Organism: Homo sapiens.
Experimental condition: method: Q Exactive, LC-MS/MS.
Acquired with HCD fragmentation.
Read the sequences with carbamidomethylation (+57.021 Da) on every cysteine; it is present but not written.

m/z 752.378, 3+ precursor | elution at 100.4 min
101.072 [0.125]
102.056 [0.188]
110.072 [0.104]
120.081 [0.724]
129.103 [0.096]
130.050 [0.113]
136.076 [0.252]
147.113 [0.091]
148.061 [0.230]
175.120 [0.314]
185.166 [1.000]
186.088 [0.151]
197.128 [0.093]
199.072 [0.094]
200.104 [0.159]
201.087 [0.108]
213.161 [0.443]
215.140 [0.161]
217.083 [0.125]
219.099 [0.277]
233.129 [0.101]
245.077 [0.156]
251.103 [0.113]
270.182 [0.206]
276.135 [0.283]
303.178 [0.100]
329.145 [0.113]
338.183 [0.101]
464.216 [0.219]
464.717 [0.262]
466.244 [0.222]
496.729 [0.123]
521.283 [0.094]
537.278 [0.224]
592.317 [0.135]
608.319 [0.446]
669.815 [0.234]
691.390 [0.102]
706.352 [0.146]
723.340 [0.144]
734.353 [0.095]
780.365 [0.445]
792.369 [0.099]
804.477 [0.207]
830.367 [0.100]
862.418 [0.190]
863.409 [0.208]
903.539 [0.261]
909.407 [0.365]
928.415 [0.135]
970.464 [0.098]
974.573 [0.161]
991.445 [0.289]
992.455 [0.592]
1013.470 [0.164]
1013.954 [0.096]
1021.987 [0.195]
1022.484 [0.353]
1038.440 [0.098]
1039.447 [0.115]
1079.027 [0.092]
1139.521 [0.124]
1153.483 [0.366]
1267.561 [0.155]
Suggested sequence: VLGLVNHAVAQN(+0.98)EEGDAAYQR
Probability correct: 95%
Modifications: deamidation on N12 | Matched intensity: 54% | Protein match: Enoyl-CoA hydratase domain-containing protein 2, mitochondrial (ECHDC2, Q86YB7) | Protein positions: 203-223 | Species: Homo sapiens | Measured neutral mass: 2254.112 Da | Order not shown by the fragments: V1-L2, L4-N6, H7-A8
Matched peaks:
- 175.120: y1 +R
- 303.178: y2 +Q
- 466.244: y3 +Y
- 537.278: y4 +A
- 608.319: y5 +A
- 723.340: y6 +D
- 780.365: y7 +G
- 909.407: y8 +E
- 1038.440: y9 +E
- 1153.483: y10 +N(+0.98)
- 830.367: y15²⁺
- 1021.987: y19²⁺
- 213.161: b2 +VL
- 270.182: b3 +G
- 804.477: b8
- 903.539: b9 +V
- 974.573: b10 +A
- 928.415: y17-NH3²⁺
- 1013.470: y19-NH3²⁺
- 185.166: a2
- 200.104: int AQ
- 217.083: int N(+0.98)E-CO
- 245.077: int N(+0.98)E
- 101.072: Imm-Q
- 102.056: Imm-E
- 110.072: Imm-H
- 136.076: Imm-Y
- 1022.484: y19²⁺ M+1
- 1039.447: y9 M+1